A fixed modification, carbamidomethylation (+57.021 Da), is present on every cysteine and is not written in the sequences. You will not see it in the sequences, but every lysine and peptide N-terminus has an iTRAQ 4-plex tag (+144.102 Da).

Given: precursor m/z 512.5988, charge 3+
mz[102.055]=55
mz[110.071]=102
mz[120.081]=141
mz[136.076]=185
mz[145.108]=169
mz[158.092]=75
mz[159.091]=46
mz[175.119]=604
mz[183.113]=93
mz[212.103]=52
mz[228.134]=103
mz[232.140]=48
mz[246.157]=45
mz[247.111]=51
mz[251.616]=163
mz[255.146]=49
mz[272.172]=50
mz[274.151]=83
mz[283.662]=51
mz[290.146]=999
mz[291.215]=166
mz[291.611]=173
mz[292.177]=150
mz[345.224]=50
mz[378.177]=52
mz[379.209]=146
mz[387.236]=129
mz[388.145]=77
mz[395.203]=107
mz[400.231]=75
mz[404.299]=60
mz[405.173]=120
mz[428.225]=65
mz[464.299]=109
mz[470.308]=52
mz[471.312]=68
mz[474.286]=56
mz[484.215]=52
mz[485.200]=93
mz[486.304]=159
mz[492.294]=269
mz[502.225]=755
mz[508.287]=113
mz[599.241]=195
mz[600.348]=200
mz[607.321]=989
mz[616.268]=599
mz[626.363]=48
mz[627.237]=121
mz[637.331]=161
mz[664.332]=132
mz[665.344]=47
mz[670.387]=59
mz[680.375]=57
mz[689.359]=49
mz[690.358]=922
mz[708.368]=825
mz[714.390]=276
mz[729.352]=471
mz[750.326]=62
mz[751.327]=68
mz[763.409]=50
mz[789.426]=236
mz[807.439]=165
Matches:
1. FSLDTVINPDDR - 99%
Modifications: only the fixed ones
Theoretical neutral mass: 1534.7749 Da
Mass error: -0.2 ppm
Intensity explained: 72%
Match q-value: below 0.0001
Species: Mus musculus
Ion assignments: 175.119 y(1) +R | 290.146 y(2) +D | 405.173 y(3) +D | 502.225 y(4) +P | 251.616 y(4)^2 | 616.268 y(5) +N | 729.352 y(6) +I | 292.177 b(1) +F | 379.209 b(2) +S | 492.294 b(3) +L | 607.321 b(4) +D | 708.368 b(5) +T | 807.439 b(6) +V | 158.092 y(1)-NH3 | 388.145 y(3)-NH3 | 484.215 y(4)-H2O | 485.200 y(4)-NH3 | 599.241 y(5)-NH3 | 474.286 b(3)-H2O | 690.358 b(5)-H2O | 789.426 b(6)-H2O | 464.299 a(3) | 680.375 a(5) | 212.103 int(NP) | 228.134 int(IN) | 120.081 F immonium | 145.108 cleaved tag

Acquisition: Sample: Mus musculus. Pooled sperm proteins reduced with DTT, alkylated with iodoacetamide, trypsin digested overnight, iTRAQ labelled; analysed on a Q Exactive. Sample details: material: sperm; itraq mix: Cmtm4 knockout and wild type. Digest: trypsin. The spectra were recorded on Q Exactive.